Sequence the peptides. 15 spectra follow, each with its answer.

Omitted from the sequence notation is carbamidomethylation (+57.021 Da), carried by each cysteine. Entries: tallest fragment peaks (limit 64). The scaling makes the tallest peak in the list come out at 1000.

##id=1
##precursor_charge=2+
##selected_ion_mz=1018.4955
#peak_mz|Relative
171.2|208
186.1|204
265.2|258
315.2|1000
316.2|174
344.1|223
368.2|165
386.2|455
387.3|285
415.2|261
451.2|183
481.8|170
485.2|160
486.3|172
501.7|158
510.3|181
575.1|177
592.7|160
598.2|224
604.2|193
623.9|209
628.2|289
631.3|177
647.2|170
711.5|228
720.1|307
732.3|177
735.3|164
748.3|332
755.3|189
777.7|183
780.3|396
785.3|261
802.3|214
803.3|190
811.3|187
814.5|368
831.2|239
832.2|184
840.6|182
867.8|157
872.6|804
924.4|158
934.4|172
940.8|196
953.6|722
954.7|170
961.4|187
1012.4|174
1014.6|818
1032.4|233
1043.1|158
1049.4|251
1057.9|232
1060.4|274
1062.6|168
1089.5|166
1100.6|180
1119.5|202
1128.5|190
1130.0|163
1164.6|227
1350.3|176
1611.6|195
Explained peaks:
ion	m/z
y3 +PAK	315.2
y4 +A	386.2
y7 +LVL	711.5
y8 +E	840.6
y9 +L	953.6
y10 +M(+15.99)	1100.6
y14^2	780.3
y16^2 +AN	872.6
y4-18	368.2
a2	265.2
y9 13C	954.7
Shortlist:
- EYANPNCSM(+15.99)LELVLAPAK: confident
Explained intensity: 28%
Taxon: Trichodesmium erythraeum
Order not shown by the fragments: E1-Y2, A3-N4, P5-S8, L12-L14, P16-K18

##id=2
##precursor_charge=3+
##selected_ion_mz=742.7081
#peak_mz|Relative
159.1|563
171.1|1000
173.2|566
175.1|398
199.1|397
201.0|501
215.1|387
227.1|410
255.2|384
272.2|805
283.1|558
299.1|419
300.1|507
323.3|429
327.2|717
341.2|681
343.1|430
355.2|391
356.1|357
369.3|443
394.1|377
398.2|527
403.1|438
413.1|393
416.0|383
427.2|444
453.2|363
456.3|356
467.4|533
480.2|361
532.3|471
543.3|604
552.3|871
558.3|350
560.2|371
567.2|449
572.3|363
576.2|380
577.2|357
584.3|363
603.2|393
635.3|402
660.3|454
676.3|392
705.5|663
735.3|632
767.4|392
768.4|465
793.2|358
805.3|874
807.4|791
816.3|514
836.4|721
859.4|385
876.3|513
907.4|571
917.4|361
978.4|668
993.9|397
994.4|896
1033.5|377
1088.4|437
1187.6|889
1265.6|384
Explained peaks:
ion	m/z
y1 +R	175.1
y4 +NQC	577.2
y5 +V	676.3
y6 +E	805.3
y7 +A	876.3
y17^2	978.4
b2 +SL	201.0
b3 +A	272.2
b5 +FI	532.3
a2	173.2
Shortlist:
- SLAFITDTISSLTAEVNQCR: probable
Explained intensity: 17%
Taxon: Trichodesmium erythraeum
Order not shown by the fragments: S1-L2, F4-I5, T6-T13, N17-C19

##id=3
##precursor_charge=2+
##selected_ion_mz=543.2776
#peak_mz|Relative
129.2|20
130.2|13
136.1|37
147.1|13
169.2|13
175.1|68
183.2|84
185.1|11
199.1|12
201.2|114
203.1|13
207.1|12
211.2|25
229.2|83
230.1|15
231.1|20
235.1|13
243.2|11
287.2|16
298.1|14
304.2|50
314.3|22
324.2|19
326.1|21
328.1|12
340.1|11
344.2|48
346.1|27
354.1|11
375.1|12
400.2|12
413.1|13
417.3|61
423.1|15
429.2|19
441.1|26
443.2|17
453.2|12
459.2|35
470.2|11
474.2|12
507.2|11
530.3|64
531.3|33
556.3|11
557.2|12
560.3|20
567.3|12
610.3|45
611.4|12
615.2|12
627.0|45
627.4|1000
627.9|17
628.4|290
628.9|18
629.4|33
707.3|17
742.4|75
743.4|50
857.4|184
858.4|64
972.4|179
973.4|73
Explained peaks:
ion	m/z
y1 +R	175.1
y2 +E	304.2
y3 +I	417.3
y4 +L	530.3
y5 +P	627.4
y5^2	314.3
y6 +D	742.4
y7 +D	857.4
y8 +D	972.4
b2 +LD	229.2
b3 +D	344.2
b4 +D	459.2
y5-17	610.3
b2-18	211.2
b3-18	326.1
b4-18	441.1
a2	201.2
y5-17 13C	611.4
y7 13C	858.4
y8 13C	973.4
Shortlist:
- LDDDPLIER: confident
Explained intensity: 67%
Taxon: Trichodesmium erythraeum
Order not shown by the fragments: none

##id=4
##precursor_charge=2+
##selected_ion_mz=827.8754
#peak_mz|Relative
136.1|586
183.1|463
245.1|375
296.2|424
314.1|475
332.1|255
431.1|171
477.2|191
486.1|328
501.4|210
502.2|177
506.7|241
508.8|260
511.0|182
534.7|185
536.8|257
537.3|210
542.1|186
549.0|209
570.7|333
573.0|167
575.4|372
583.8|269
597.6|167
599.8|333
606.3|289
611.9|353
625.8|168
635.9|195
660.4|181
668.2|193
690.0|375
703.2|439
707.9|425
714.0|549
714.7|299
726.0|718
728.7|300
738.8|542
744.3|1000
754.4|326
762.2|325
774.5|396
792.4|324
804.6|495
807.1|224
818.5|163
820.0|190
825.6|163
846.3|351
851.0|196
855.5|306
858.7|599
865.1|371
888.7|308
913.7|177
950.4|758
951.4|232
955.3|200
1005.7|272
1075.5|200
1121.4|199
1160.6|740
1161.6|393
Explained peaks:
ion	m/z
y5	606.3
y7 +AD	792.4
y9 +SA	950.4
y11 +PI	1160.6
b2 +ED	245.1
b3 +S	332.1
b3-18	314.1
y4 or b4-18	477.2
immonium Y	136.1
y9 13C	951.4
y11 13C	1161.6
Shortlist:
- EDSYPISAADETTQK: confident
Explained intensity: 22%
Taxon: Trichodesmium erythraeum
Order not shown by the fragments: E1-D2, P5-I6, S7-A8, A9-D10, E11-K15

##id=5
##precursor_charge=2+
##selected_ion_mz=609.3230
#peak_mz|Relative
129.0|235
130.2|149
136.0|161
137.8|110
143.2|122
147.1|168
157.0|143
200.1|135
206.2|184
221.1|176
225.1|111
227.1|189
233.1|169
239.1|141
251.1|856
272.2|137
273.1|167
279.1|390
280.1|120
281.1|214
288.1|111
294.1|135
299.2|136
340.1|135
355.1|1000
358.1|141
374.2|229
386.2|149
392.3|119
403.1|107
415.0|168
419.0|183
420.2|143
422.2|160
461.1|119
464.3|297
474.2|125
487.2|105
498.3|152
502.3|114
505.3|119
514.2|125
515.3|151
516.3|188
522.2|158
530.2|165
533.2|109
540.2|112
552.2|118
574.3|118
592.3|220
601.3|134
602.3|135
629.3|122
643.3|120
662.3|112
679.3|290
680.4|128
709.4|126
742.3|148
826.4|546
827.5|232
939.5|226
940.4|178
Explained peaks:
ion	m/z
y1 +K	147.1
y2 +F	294.1
y4 +GL	464.3
y5 +Q	592.3
y6 +S	679.3
y6^2	340.1
y7 +F	826.4
y8 +I	939.5
b2 +MF	279.1
b3 +I	392.3
y1-18	129.0
y6-17	662.3
b3-18	374.2
a2	251.1
y6 13C	680.4
y7 13C	827.5
Shortlist:
- MFIFSQGLFK: confident
Explained intensity: 36%
Taxon: Trichodesmium erythraeum
Order not shown by the fragments: M1-F2, G7-L8

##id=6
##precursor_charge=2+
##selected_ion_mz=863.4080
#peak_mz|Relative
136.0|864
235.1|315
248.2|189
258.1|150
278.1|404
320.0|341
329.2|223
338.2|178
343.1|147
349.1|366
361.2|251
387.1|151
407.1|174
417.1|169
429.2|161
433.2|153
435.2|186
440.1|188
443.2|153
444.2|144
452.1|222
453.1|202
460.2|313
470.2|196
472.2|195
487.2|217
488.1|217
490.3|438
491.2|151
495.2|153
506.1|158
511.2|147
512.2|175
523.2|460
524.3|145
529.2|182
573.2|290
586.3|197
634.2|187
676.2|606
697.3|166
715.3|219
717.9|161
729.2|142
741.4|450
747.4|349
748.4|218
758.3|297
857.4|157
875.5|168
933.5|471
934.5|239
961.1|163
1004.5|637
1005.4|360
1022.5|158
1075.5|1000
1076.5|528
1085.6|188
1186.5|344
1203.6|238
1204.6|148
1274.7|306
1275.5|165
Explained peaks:
ion	m/z
y2 +TK	248.2
y3 +L	361.2
y4 +E	490.3
y5 +W	676.2
y6 +A	747.4
y8 +AD	933.5
y9 +A	1004.5
y10 +A	1075.5
y11 +Q	1203.6
y12 +A	1274.7
b3 +SSY	338.2
b4 +N	452.1
b5 +A	523.2
y4-18	472.2
y11-17	1186.5
b3-18	320.0
b4-17	435.2
b5-17	506.1
b6-17	634.2
a5	495.2
immonium Y	136.0
y4 13C	491.2
b5 13C	524.3
y6 13C	748.4
y8 13C	934.5
y9 13C	1005.4
y10 13C	1076.5
y11 13C	1204.6
y12 13C	1275.5
Shortlist:
- SSYNAQAAADAWELTK: confident
Explained intensity: 57%
Taxon: Trichodesmium erythraeum
Order not shown by the fragments: S1-Y3, A9-D10, T15-K16

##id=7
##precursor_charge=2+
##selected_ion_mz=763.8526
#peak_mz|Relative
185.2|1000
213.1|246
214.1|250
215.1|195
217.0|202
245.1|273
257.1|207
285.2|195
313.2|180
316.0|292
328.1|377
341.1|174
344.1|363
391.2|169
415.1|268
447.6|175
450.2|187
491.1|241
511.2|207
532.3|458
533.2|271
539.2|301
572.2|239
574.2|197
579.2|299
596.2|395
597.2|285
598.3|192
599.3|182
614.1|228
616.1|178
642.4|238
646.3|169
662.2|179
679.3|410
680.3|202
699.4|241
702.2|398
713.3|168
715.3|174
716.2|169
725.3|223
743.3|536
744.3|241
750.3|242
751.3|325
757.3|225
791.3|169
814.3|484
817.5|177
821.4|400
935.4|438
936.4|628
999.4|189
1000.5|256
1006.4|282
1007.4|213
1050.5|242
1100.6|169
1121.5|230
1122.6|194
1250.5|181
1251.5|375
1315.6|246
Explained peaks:
ion	m/z
y4	539.2
y5 +G	596.2
y6 +F	743.3
y7 +A	814.3
y9 +NA	999.4
b2 +IV	213.1
b3 +D	328.1
b6 +EAN	642.4
b7 +A	713.3
y3-17	391.2
y5-17	579.2
y6-18	725.3
a2	185.2
y6 13C	744.3
Shortlist:
- IVDEANAAFGMNM(+15.99)K: probable
- IVDEANAAFGM(+15.99)NMK: unlikely
Explained intensity: 28%
Taxon: Trichodesmium erythraeum
Order not shown by the fragments: I1-V2, E4-A5, M11-K14

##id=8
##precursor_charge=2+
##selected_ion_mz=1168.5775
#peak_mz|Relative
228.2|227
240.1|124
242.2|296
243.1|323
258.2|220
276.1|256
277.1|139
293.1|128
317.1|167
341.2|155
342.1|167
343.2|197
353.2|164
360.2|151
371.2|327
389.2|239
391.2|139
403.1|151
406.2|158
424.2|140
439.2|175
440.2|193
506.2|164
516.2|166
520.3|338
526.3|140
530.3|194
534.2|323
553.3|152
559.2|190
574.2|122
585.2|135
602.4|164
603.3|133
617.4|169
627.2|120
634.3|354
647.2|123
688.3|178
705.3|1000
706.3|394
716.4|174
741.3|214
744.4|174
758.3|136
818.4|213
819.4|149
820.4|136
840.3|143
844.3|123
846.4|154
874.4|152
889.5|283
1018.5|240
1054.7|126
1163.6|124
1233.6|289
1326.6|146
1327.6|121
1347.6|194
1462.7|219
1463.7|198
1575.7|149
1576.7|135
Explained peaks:
ion	m/z
y2 +EK	276.1
y3 +L	389.2
y4 +M	520.3
y5 +N	634.3
y6 +A	705.3
y7 +I	818.4
y8 +A	889.5
y9 +E	1018.5
y11 +SQ	1233.6
y12 +N	1347.6
y13 +D	1462.7
y14 +L	1575.7
b3 +GAL	242.2
b4 +E	371.2
b5 +Y	534.2
b6 +L	647.2
b8 +NL	874.4
y2-18	258.2
y6-17	688.3
b4-18	353.2
b5-18	516.2
b7-17	744.4
a4	343.2
a5	506.2
a8	846.4
y11^2 or y5-17	617.4
y6 13C	706.3
y13 13C	1463.7
y14 13C	1576.7
Shortlist:
- GALEYLNLDNSQEAIANMLEK: confident
Explained intensity: 57%
Taxon: Trichodesmium erythraeum
Order not shown by the fragments: G1-L3, S11-Q12, E20-K21

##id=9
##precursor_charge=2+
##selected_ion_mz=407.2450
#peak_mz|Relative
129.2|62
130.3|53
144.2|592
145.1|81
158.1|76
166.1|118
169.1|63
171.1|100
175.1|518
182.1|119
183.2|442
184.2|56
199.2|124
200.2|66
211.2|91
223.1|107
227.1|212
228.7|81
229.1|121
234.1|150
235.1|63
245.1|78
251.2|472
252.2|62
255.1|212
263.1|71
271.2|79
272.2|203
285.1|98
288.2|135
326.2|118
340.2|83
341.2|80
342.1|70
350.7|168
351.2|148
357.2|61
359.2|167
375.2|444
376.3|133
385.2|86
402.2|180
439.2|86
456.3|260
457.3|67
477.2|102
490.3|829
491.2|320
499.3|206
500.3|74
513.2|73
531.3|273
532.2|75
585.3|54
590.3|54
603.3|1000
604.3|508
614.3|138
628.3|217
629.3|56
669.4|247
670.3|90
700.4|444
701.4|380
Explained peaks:
ion	m/z
y1 +R	175.1
y3 +LS	375.2
y4 +D	490.3
y5 +L	603.3
y6 +P	700.4
y6^2	350.7
b2 +IP	211.2
b4 +LD	439.2
y1-17	158.1
y2-17	245.1
y3-18	357.2
y5-18	585.3
a2	183.2
y3 13C	376.3
y4 13C	491.2
y5 13C	604.3
Shortlist:
- IPLDLSR: confident
Explained intensity: 44%
Taxon: Trichodesmium erythraeum
Order not shown by the fragments: L5-S6

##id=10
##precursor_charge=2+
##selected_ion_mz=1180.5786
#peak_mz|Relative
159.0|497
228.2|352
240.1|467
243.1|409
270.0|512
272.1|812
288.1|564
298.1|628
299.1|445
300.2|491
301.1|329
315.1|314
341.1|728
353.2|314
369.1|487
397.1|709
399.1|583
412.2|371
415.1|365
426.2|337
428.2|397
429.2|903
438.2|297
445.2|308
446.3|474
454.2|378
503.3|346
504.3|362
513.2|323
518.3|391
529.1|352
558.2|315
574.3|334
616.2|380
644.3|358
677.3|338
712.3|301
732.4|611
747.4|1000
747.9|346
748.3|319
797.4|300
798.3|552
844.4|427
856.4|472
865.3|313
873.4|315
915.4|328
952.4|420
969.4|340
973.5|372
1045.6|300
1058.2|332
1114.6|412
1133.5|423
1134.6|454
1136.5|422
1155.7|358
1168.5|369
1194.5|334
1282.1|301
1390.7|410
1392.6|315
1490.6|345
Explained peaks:
ion	m/z
y2 +LR	288.1
y4 +TE	518.3
y6 +QT	747.4
y10	1133.5
y12 +QE	1390.7
y15^2 +QQV	873.4
b2 +WL	300.2
b3 +E	429.2
b7-18	952.4
a2	272.1
Shortlist:
- WLEWQQVQESLADQTTELR: probable
Explained intensity: 21%
Taxon: Trichodesmium erythraeum
Order not shown by the fragments: W1-L2, Q5-V7, Q8-E9, S10-D13, Q14-T15, T16-E17, L18-R19

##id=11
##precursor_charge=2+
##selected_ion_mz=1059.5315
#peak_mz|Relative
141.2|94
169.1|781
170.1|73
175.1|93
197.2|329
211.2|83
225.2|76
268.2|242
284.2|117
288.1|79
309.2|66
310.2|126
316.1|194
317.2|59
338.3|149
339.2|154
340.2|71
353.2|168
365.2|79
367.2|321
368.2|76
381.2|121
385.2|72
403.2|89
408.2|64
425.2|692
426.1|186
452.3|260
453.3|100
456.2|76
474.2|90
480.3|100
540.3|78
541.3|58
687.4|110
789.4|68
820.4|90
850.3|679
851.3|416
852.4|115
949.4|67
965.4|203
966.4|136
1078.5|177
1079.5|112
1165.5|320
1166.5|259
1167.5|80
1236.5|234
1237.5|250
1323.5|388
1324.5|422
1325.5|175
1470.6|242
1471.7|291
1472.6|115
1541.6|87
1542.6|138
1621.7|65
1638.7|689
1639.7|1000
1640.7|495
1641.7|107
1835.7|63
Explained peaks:
ion	m/z
y1 +R	175.1
y2 +Y	338.3
y3 +S	425.2
y4 +D	540.3
y5 +F	687.4
y6 +Y	850.3
y7 +D	965.4
y8 +L	1078.5
y9 +S	1165.5
y10 +A	1236.5
y11 +S	1323.5
y12 +F	1470.6
y13 +A	1541.6
y14 +P	1638.7
b3 +LGL	284.2
b4 +P	381.2
b5 +V	480.3
y3-17	408.2
y14-17	1621.7
a4	353.2
a5	452.3
y3 13C	426.1
y6 13C	851.3
y7 13C	966.4
y8 13C	1079.5
y9 13C	1166.5
Shortlist:
- LGLPVPAFSASLDYFDSYR: confident
Explained intensity: 47%
Taxon: Trichodesmium erythraeum
Order not shown by the fragments: L1-L3

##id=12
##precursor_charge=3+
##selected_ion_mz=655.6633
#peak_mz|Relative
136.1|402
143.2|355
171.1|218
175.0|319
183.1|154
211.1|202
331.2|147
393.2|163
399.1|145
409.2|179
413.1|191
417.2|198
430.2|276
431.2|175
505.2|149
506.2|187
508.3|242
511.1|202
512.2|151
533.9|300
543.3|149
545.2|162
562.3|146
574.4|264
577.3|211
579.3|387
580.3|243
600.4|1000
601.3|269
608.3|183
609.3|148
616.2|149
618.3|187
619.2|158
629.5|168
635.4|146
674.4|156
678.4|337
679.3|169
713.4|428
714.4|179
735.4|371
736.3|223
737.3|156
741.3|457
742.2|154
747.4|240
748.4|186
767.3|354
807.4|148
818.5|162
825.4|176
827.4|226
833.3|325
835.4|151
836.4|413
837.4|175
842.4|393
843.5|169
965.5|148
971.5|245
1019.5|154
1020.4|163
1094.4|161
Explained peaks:
ion	m/z
y1 +R	175.0
y3 +FS	409.2
y4 +V	508.3
y5 +A	579.3
y6 +V	678.4
y7 +G	735.4
y8 +T	836.4
y9 +E	965.5
y10^2 +T	533.9
b11^2	616.2
y5-17	562.3
b12-18^2	635.4
immonium Y	136.1
y6 13C	679.3
y7 13C	736.3
y8 13C	837.4
Shortlist:
- YGSYAPIFTETGVAVFSR: confident
Explained intensity: 27%
Taxon: Trichodesmium erythraeum
Order not shown by the fragments: Y1-F8, F16-S17

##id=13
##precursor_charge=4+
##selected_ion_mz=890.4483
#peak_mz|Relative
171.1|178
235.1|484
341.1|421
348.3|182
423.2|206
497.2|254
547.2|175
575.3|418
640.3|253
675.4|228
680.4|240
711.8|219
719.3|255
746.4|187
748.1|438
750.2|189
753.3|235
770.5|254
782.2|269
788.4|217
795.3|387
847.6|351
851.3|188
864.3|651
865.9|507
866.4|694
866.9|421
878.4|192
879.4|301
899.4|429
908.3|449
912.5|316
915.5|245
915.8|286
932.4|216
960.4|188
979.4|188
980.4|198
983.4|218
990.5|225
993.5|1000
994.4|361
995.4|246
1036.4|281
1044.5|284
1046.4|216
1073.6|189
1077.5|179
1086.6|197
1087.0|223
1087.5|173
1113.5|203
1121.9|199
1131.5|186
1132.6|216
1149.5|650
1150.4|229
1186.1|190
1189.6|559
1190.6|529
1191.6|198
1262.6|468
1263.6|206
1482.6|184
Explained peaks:
ion	m/z
y3 +FEK	423.2
y6 +SVA	680.4
y6^2	341.1
y7 +D	795.3
y9 +PT	993.5
y9^2	497.2
y11 +PV	1189.6
b2 +IG	171.1
b8	851.3
b9 +Q	979.4
b10 +G	1036.4
b11 +I	1149.5
b12 +I	1262.6
b17^2	865.9
b21^3	748.1
b30^3	1046.4
y8-18	878.4
y8-17	879.4
b11-18	1131.5
b11^2 or y5-18	575.3
y9 13C	994.4
b11 13C	1150.4
y11 13C	1190.6
b12 13C	1263.6
Shortlist:
- IGGDEIEHQGIIKPGADPHIYEPVPTDSVAFEK: confident
Explained intensity: 45%
Taxon: Trichodesmium erythraeum
Order not shown by the fragments: I1-G2, G3-H8, K13-D17, P18-Y21, P23-V24, P25-T26, S28-A30, F31-K33

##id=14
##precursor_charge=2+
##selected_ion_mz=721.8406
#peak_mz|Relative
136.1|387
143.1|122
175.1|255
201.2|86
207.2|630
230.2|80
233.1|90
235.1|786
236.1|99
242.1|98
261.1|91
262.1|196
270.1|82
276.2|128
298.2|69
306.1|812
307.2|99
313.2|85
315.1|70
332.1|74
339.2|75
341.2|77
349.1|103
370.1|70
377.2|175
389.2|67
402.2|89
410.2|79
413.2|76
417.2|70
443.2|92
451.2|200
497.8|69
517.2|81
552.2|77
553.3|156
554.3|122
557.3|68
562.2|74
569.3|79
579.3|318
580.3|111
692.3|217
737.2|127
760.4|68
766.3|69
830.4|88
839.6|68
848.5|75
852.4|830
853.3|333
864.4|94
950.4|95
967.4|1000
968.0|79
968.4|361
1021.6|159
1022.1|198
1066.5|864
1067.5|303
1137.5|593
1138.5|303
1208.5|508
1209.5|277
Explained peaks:
ion	m/z
y1 +R	175.1
y3 +FE	451.2
y4 +Q	579.3
y5 +I	692.3
y6 +C	852.4
y7 +D	967.4
y8 +V	1066.5
y9 +A	1137.5
y9^2	569.3
y10 +A	1208.5
b2 +AY	235.1
b3 +A	306.1
b4 +A	377.2
b8	864.4
y4-17	562.2
y7-17	950.4
a2	207.2
a4	349.1
immonium Y	136.1
y4 13C	580.3
y6 13C	853.3
y8 13C	1067.5
y9 13C	1138.5
y10 13C	1209.5
Shortlist:
- AYAAVDCIQFER: confident
Explained intensity: 70%
Taxon: Trichodesmium erythraeum
Order not shown by the fragments: A1-Y2, F10-E11

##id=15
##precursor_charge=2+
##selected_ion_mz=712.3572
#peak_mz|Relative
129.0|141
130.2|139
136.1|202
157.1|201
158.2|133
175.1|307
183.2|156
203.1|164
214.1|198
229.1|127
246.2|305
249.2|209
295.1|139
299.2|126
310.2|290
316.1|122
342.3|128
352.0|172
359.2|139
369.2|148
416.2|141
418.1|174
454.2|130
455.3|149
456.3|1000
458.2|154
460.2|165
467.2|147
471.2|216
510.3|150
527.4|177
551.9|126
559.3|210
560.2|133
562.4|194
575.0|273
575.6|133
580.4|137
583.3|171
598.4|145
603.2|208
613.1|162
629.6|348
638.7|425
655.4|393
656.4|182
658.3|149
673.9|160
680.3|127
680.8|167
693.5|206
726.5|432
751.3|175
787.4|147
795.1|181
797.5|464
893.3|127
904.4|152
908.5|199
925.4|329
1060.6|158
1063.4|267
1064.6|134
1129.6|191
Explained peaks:
ion	m/z
y2 +VK	246.2
y3 +I	359.2
y4 +P	456.3
y5 +A	527.4
y6 +A	598.4
y7 +G	655.4
y8 +A	726.5
y9 +A	797.5
y10 +Q	925.4
y12 +GF	1129.6
y13^2 +M(+15.99)	638.7
b2 +M(+15.99)M(+15.99)	295.1
b3 +G	352.0
y1-18	129.0
y2-17	229.1
y3-17	342.3
y6-18	580.4
b6-18	680.3
b7-18	751.3
a4	471.2
y7 13C	656.4
Shortlist:
- M(+15.99)M(+15.99)GFQAAGAAPIVK: confident
Explained intensity: 42%
Taxon: Trichodesmium erythraeum
Order not shown by the fragments: V13-K14

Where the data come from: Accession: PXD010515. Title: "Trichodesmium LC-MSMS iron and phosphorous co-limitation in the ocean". In terms of species, the sample is from Trichodesmium erythraeum IMS101. The sample: strain: IMS101. The peptides result from digestion with trypsin. What were the spectra measured on? Orbitrap Fusion. Fragment masses are of low resolution, good to about 0.5 m/z.